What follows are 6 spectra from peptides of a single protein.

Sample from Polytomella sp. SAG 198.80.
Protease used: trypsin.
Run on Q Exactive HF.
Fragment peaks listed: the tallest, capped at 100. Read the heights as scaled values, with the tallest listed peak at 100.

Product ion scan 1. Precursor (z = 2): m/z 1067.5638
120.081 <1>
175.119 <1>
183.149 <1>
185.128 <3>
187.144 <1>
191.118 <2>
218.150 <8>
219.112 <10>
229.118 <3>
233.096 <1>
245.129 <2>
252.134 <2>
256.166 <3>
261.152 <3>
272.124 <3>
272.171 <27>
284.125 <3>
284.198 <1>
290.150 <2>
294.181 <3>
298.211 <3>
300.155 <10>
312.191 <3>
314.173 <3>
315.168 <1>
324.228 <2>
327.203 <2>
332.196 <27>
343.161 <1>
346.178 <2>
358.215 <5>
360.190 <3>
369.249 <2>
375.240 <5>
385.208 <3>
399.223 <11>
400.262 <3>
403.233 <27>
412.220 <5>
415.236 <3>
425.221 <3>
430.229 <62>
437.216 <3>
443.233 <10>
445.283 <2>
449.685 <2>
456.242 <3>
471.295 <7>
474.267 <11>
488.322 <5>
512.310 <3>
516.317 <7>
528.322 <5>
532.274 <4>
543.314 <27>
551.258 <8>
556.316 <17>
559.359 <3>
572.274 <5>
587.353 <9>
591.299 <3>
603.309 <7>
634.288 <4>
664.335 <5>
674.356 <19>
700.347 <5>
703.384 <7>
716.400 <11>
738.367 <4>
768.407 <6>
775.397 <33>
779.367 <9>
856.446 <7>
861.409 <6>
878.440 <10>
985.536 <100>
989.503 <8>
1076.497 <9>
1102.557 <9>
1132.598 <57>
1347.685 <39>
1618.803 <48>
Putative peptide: AFLALAEASQFPITMLPDAK
Est. probability: 0.99
Peak annotations: immonium F = 120.081, internal LA = 185.128, a2 = 191.118, y2 = 218.150, b2 = 219.112, internal TM = 233.096, internal FP = 245.129, internal ALA = 256.166, internal AEA = 272.124, internal PDA = 284.125, internal PIT-H2O = 294.181, internal LAL = 298.211, internal PIT = 312.191, internal LAE = 314.173, y3-H2O = 315.168, b3 = 332.196, internal ITM = 346.178, internal LALA = 369.249, a4 = 375.240, internal ALAE = 385.208, b4 = 403.233, y4-H2O = 412.220, y4 = 430.229, internal PITM = 443.233, internal FLAL = 445.283, a5 = 488.322, b5 = 516.317, y5 = 543.314, internal PITML = 556.316, a6 = 559.359, b6 = 587.353, y6 = 674.356, b7 = 716.400, y7 = 775.397, b9-H2O = 856.446, y9 = 985.536, y10 = 1132.598, y12 = 1347.685, y15 = 1618.803

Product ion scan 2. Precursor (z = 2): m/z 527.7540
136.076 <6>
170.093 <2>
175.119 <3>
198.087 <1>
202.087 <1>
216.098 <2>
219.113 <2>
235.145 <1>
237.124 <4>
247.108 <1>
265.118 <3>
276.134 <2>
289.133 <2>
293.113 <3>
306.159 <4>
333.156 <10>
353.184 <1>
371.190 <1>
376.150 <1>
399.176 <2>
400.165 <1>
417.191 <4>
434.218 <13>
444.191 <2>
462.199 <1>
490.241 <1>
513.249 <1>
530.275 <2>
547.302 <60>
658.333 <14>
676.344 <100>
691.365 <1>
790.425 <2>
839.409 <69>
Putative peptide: GGTYELQMR
Est. probability: 0.99
Peak annotations: immonium Y = 136.076, y1 = 175.119, b3-H2O = 198.087, b3 = 216.098, internal TY-CO = 237.124, internal TY-H2O = 247.108, internal TY = 265.118, y2-NH3 = 289.133, internal YE = 293.113, y2 = 306.159, internal ELQ-H2O = 353.184, internal ELQ = 371.190, y3-NH3 = 417.191, y3 = 434.218, y8-H2O++ = 490.241, y4-NH3 = 530.275, y4 = 547.302, y5-H2O = 658.333, y5 = 676.344, y6 = 839.409

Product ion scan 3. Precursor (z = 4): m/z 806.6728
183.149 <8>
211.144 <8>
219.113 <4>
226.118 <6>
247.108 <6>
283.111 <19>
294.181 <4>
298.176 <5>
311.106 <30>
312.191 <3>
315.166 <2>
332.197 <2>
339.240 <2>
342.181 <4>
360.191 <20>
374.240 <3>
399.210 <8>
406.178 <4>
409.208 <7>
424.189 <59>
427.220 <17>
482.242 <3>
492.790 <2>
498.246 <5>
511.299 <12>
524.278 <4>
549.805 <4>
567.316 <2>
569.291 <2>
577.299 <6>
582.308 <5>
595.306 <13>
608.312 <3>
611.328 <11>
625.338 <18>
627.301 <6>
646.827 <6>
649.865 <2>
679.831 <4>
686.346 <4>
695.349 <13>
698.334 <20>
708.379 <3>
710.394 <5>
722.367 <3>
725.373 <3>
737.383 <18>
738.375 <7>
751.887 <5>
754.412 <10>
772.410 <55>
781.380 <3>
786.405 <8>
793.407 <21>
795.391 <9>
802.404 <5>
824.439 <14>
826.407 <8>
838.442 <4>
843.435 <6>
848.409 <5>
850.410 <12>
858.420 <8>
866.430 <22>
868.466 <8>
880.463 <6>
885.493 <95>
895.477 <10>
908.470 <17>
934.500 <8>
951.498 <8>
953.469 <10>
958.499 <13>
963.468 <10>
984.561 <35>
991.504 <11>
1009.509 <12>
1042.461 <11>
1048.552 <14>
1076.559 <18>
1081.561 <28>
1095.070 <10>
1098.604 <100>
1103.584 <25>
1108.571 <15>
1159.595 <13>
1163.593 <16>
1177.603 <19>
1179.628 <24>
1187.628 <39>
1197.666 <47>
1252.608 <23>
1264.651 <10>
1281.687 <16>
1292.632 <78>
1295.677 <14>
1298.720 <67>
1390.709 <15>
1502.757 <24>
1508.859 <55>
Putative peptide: M[Oxidation]YLPLSEPAPLKDDEPITVNVLFNHVQK
Est. probability: 0.99
Peak annotations: internal LP-CO = 183.149, internal LP = 211.144, b2-CH4SO = 247.108, a2 = 283.111, internal PIT-H2O = 294.181, internal PLS = 298.176, b2 = 311.106, internal PIT = 312.191, internal TVN = 315.166, internal PLK = 339.240, b3-CH4SO = 360.191, y3 = 374.240, b3-H2O = 406.178, b3 = 424.189, internal PLSE = 427.220, y8++ = 492.790, internal FNHV = 498.246, y4 = 511.299, y9++ = 549.805, internal PLKDD = 569.291, internal PLSEPA = 595.306, y5-NH3 = 608.312, y5 = 625.338, y11++ = 649.865, internal PLKDDE = 698.334, y6 = 772.410, b7-CH4SO = 786.405, b15++ = 858.420, y7-NH3 = 868.466, y7 = 885.493, y8 = 984.561, y9 = 1098.604, y10 = 1197.666, y11-NH3 = 1281.687, y23++ = 1295.677, y11 = 1298.720, y13 = 1508.859

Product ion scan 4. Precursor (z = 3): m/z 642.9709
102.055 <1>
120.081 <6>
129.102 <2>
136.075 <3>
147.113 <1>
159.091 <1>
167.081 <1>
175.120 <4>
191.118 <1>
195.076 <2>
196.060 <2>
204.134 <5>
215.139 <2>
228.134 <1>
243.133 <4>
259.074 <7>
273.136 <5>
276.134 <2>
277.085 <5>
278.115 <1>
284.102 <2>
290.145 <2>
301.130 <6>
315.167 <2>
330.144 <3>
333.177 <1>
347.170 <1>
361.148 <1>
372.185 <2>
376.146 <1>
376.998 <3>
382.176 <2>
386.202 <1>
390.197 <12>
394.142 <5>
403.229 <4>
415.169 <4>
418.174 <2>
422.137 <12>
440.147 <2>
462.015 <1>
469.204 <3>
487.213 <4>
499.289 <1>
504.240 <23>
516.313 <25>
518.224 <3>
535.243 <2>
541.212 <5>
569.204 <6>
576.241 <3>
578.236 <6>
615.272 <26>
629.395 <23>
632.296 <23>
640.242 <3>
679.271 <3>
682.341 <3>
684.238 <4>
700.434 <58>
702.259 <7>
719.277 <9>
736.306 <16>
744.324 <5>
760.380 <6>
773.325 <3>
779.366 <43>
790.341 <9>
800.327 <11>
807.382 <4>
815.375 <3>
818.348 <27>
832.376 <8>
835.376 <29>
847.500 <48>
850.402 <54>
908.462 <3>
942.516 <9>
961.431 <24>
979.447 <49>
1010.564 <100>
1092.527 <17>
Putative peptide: NWNYTGVIEAFQNGEGK
Est. probability: 0.99
Peak annotations: immonium E = 102.055, immonium F = 120.081, y1-H2O = 129.102, immonium Y = 136.075, y1 = 147.113, immonium W = 159.091, y2 = 204.134, internal IE-CO = 215.139, internal IE = 243.133, a2 = 273.136, internal FQ = 276.134, internal NY = 278.115, b2-NH3 = 284.102, b2 = 301.130, y3-H2O = 315.167, y3 = 333.177, internal AFQ = 347.170, y4-H2O = 372.185, y4 = 390.197, b3 = 415.169, y5-NH3 = 487.213, y5 = 504.240, b4 = 578.236, y6-NH3 = 615.272, y6 = 632.296, b6-NH3 = 719.277, b6 = 736.306, y7 = 779.366, a7 = 807.382, b7-NH3 = 818.348, b7 = 835.376, y8 = 850.402, y9-H2O = 961.431, y9 = 979.447, y10 = 1092.527

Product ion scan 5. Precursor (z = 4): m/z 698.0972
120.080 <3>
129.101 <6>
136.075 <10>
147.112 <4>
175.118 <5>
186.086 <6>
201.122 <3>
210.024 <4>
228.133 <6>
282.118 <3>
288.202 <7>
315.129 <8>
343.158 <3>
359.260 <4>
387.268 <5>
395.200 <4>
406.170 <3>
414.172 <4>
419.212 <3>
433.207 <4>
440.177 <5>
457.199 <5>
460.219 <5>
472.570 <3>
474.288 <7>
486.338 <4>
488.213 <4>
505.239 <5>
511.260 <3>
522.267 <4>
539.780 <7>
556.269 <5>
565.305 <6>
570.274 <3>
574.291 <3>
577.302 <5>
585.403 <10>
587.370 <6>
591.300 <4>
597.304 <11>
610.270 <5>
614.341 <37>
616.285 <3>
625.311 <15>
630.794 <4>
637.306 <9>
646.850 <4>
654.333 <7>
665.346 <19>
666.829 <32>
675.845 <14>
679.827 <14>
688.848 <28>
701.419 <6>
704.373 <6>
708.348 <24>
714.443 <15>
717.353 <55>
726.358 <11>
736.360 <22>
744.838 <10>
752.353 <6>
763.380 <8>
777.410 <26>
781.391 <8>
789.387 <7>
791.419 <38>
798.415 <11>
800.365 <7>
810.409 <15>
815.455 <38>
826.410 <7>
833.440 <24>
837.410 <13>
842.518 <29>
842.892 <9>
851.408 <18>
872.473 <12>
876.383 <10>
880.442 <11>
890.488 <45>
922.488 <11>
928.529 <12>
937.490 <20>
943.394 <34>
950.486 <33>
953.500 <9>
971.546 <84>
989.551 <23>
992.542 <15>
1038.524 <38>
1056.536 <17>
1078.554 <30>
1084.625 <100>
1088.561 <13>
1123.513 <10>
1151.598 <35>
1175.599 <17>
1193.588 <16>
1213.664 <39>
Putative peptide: IDDRHVTIQNGTTYSC[Carbamidomethyl]INNIDVLK
Est. probability: 0.99
Peak annotations: y1-H2O = 129.101, immonium Y = 136.075, y1 = 147.112, a2 = 201.122, internal NID = 343.158, y3 = 359.260, b7++ = 419.212, internal NNID = 457.199, y4 = 474.288, b9++ = 539.780, y5 = 587.370, b11++ = 625.311, b5 = 637.306, b12-H2O++ = 666.829, b12++ = 675.845, y6 = 701.419, b13-H2O++ = 717.353, b13++ = 726.358, b6 = 736.360, y7-NH3 = 798.415, y7 = 815.455, b7 = 837.410, b15-NH3++ = 842.892, b15++ = 851.408, y8 = 928.529, b8 = 950.486, b9 = 1078.554, y9 = 1088.561, y10 = 1175.599

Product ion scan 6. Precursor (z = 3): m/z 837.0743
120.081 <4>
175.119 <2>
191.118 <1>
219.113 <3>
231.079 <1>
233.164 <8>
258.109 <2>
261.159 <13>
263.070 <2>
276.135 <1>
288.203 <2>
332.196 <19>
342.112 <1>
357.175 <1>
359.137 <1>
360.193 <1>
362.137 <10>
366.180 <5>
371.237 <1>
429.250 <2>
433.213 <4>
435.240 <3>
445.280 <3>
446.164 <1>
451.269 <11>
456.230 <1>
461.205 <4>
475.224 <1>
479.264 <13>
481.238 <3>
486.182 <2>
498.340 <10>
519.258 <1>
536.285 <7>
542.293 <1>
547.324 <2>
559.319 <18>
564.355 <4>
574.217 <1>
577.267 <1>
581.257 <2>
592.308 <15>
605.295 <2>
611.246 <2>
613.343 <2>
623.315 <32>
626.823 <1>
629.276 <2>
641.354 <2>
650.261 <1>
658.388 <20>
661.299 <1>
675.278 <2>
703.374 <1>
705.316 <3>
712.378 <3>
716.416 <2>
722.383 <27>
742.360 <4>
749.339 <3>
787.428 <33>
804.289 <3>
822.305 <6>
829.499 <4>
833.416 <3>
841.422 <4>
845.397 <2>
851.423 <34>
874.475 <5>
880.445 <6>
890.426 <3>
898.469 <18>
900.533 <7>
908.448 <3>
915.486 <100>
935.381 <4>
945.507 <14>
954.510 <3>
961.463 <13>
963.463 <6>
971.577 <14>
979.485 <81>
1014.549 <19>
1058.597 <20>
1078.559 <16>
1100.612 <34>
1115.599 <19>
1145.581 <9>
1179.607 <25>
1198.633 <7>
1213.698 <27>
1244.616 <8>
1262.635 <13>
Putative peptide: LFAFIGDGSFQM[Oxidation]TVQEVSTM[Oxidation]LR
Est. probability: 0.99
Peak annotations: immonium F = 120.081, y1 = 175.119, a2 = 233.164, b2 = 261.159, y2 = 288.203, b3 = 332.196, internal VQE = 357.175, internal FAF = 366.180, y3-CH4SO = 371.237, y3 = 435.240, a4 = 451.269, b4 = 479.264, y8-H2O++ = 481.238, y4-NH3 = 519.258, y4 = 536.285, y5-CH4SO = 559.319, y5 = 623.315, y6-CH4SO = 658.388, y6 = 722.383, y7-CH4SO = 787.428, y7-H2O = 833.416, y7 = 851.423, b9 = 908.448, y8-CH4SO = 915.486, y8-H2O = 961.463, y8 = 979.485, y9-CH4SO = 1014.549, y9 = 1078.559, y10-CH4SO = 1115.599, y10 = 1179.607, y11-CH4SO = 1262.635
Probable co-eluting peptide: VDM[Oxidation]VIEAALEDLVLK (2+, m/z 837.46): b3 = 362.137, b4 = 461.205, y6 = 716.416, y7 = 829.499, y8 = 900.533, y9 = 971.577, y10 = 1100.612, y11 = 1213.698

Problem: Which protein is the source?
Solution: pyruvate decarboxylase (PPAR00522_LOCUS19080, A0A7S0VED7, Polytomella parva).

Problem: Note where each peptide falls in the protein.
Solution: AFLALAEASQFPITMLPDAK (232-251), IDDRHVTIQNGTTYSCINNIDVLK (311-334), MYLPLSEPAPLKDDEPITVNVLFNHVQK (353-380), GGTYELQMR (407-415), LFAFIGDGSFQMTVQEVSTMLR (442-463), NWNYTGVIEAFQNGEGK (494-510).

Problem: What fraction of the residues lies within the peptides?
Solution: The peptides include 120 of the 570 residues of the protein (21%).